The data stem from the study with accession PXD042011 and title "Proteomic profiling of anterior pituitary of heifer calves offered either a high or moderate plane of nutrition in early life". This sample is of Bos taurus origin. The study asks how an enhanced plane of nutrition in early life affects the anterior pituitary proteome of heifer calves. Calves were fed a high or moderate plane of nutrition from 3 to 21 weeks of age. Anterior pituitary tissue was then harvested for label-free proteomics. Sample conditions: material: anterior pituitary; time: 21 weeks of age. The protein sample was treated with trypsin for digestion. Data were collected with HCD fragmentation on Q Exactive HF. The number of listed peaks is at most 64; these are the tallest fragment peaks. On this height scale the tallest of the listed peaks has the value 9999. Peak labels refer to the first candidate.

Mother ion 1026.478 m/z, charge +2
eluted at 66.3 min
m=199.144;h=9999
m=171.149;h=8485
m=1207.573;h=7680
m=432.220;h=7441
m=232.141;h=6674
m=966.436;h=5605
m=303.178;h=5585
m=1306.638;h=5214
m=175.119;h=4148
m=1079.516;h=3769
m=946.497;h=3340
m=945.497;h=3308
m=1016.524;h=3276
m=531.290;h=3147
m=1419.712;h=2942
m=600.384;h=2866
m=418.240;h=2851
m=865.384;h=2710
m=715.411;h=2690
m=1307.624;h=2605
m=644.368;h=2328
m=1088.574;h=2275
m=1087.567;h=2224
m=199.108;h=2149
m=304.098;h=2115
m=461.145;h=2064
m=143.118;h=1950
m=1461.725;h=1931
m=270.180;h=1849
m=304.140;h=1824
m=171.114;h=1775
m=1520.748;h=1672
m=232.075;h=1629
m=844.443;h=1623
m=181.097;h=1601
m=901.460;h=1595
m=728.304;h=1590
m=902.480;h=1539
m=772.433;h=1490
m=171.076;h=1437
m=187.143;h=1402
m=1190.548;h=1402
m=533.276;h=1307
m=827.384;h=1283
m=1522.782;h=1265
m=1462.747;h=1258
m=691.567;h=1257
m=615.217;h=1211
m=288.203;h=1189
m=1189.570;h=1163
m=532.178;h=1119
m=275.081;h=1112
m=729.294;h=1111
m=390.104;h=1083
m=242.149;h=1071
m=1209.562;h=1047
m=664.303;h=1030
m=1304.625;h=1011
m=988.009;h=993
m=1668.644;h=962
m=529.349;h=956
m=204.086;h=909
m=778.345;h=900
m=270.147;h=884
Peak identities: y1 +R at 175.12; y2 +G at 232.14; y4 +SV at 418.24; y5 +D at 533.28; y6 +M at 664.30; y7 +N at 778.35; y8 +S at 865.38; y9 +T at 966.44; y10 +I at 1079.52; y11 +Q at 1207.57; y12 +V at 1306.64; y13 +L at 1419.71; y14 +T at 1520.75; b2 +AC(+57.02) at 232.08; b4 +ND at 461.15; b5 +A at 532.18; y11-18 at 1189.57; y11-17 at 1190.55; b6-18 at 615.22; b7-18 at 728.30; b7-17 at 729.29; b8-18 at 827.38
Peptide matches:
#1 AC(+57.02)NDATLVQITSNMDSVGR	99%
Modified residues: carbamidomethylation on C2 | Chemical formula: C81H138N26O32S2 | Theoretical neutral mass: 2050.9412 Da | Intensity explained: 37% | Cleavages seen: 15 of 18 | Taxon: Bos taurus | Precursor neutral mass: 2050.941 Da | Order taken from the database: A1-C2, N3-D4, S16-V17